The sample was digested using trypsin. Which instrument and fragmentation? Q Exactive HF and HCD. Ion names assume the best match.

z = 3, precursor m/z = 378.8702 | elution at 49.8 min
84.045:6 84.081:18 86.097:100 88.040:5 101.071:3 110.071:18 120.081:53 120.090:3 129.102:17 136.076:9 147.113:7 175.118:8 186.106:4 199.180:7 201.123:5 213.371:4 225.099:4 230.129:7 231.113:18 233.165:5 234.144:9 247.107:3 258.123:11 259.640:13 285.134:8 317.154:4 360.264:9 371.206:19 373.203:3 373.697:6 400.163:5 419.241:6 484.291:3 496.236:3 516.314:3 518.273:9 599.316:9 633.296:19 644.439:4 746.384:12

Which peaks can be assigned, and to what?
imm Q-NH3 at 84.05, imm K-NH3 at 84.08, imm L/I at 86.10, imm D at 88.04, a1 at 101.07, imm H at 110.07, imm F at 120.08, y1-H2O at 129.10, y1 at 147.11, y3 2+ at 186.11, int. HS at 225.10, y2 at 234.14, b2-H2O at 258.12, y4 2+ at 259.64, int. FH at 285.13, y5 2+ at 317.15, y3 at 371.21, y6 2+ at 373.70, int. DFH at 400.16, b4-H2O at 484.29, y4 at 518.27, b5-H2O at 599.32, y5 at 633.30, y6 at 746.38

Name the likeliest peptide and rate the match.
QFILDFHSK
Confidence in the match: 99%

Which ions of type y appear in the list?
y1, y2, y3, y4, y5 and y6.